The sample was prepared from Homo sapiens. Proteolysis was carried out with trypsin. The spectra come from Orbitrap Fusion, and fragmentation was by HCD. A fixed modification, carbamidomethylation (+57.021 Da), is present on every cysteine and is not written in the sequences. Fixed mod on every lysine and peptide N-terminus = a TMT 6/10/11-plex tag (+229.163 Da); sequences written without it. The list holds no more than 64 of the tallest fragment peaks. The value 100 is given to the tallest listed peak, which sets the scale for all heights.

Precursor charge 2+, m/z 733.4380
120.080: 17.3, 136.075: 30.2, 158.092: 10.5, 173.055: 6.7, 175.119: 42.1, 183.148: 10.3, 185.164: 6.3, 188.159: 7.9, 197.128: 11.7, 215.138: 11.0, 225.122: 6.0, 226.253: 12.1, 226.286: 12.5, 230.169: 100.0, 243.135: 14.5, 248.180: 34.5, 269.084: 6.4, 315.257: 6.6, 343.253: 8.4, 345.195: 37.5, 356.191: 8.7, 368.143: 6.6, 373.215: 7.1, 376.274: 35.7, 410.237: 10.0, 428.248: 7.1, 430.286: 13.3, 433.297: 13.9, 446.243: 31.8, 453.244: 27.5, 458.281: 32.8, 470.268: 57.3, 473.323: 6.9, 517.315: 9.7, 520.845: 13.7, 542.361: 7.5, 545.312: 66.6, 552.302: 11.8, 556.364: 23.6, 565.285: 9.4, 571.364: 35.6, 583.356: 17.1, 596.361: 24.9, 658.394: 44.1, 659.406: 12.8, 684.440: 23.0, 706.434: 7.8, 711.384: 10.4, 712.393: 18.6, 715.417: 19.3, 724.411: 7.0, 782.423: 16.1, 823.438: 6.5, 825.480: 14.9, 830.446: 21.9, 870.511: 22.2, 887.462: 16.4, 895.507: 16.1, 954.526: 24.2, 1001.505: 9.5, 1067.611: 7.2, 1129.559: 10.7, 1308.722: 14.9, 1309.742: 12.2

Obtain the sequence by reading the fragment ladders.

Precursor m/z 733.4380 at 2+ works out to 1464.861 Da neutral mass.

The y ladder begins at 19.018 (water plus a proton) and is read from the C-terminus:
y1 376.274: +357.256 = K(+229.16)
y2 433.297: +57.023 = G
y3 596.361: +163.064 = Y
y4 711.384: +115.023 = D
y5 782.423: +71.039 = A
y6 895.507: +113.084 = L/I
Intact peptide (MH+) less the final y ion: 570.36 = an unread stretch

b ions in order from the N-terminus, measured from a proton (1.007):
b1 345.195: +344.188 = D with the terminal +229.16
b2 458.281: +113.086 = L/I
b3 571.364: +113.083 = L/I
b4 684.440: +113.076 = L/I
b ion 870.511: +186.071 = a gap that could be W, or A + D, or E + G
Last b ion to MH+ minus water: 577.35 = an unread stretch

The match is the peptide DLILADYGK. Its calculated mass is 1464.859 Da. The mass differences alone cannot distinguish L from I.

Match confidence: secure
Peak annotations: whole tag = 230.169; b1 = 345.195; y1 = 376.274; b3 = 571.364; b2 = 458.281; Imm-Y = 136.075; y3 = 596.361; b4 = 684.440; b6 = 870.511; y5 = 782.423; y6 = 895.507; y2 = 433.297; a2 = 430.286; y4 = 711.384